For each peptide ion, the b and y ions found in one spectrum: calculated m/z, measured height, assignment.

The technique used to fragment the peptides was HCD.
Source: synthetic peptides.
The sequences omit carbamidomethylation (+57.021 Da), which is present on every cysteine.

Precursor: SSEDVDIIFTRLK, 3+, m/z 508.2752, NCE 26
[147.1128, 3] [y1] [175.0713, 25] [b2] [260.1969, 2] [y2] [304.1139, 1] [b3] [332.7107, 5] [y5++] [389.2527, 6] [y6++] [416.2980, 2] [y3] [419.1409, 4] [b4] [445.7947, 9] [y7++] [503.3082, 12] [y8++]
[517.3456, 11] [y4] [518.2093, 2] [b5] [552.8424, 14] [y9++] [610.3559, 43] [y10++] [633.2362, 6] [b6] [664.4141, 43] [y5] [674.8772, 100] [y11++] [718.3932, 37] [y12++] [746.3203, 3] [b7] [777.4981, 22] [y6]
[890.5822, 5] [y7] [1005.6091, 7] [y8]

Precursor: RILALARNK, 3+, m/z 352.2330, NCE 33
[147.1128, 17] [y1] [244.6506, 4] [y4++] [261.1557, 6] [y2] [270.1924, 70] [b2] [301.1927, 5] [y5++] [383.2765, 88] [b3] [397.7716, 13] [b7++] [417.2568, 13] [y3] [454.3136, 100] [b4] [454.7931, 8] [b8++]
[488.2939, 94] [y4] [567.3977, 12] [b5] [601.3780, 44] [y5] [638.4348, 5] [b6] [672.4152, 20] [y6] [785.4992, 3] [y7]

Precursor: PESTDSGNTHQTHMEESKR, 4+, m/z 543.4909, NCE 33
[175.1190, 44] [y1] [227.1026, 88] [b2] [461.8860, 30] [y11+++] [547.9181, 74] [y14+++] [619.9430, 79] [y16+++] [641.8015, 58] [y10++] [648.3311, 57] [y5] [648.9537, 100] [y17+++] [691.9678, 40] [y18+++] [692.3253, 41] [y11++]
[777.8575, 74] [y13++] [821.3735, 42] [y14++] [878.8870, 86] [y15++]

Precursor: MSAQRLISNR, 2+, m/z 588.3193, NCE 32
[175.1190, 100] [y1] [219.0798, 17] [b2] [289.1619, 6] [y2] [290.1169, 4] [b3] [376.1939, 26] [y3] [379.7352, 5] [y6++] [418.1755, 7] [b4] [443.7645, 5] [y7++] [479.2831, 6] [y8++] [489.2780, 22] [y4]
[522.7991, 8] [y9++] [574.2766, 13] [b5] [602.3621, 35] [y5] [687.3607, 9] [b6] [800.4447, 26] [b7] [887.4767, 8] [b8] [957.5588, 3] [y8] [1001.5197, 36] [b9]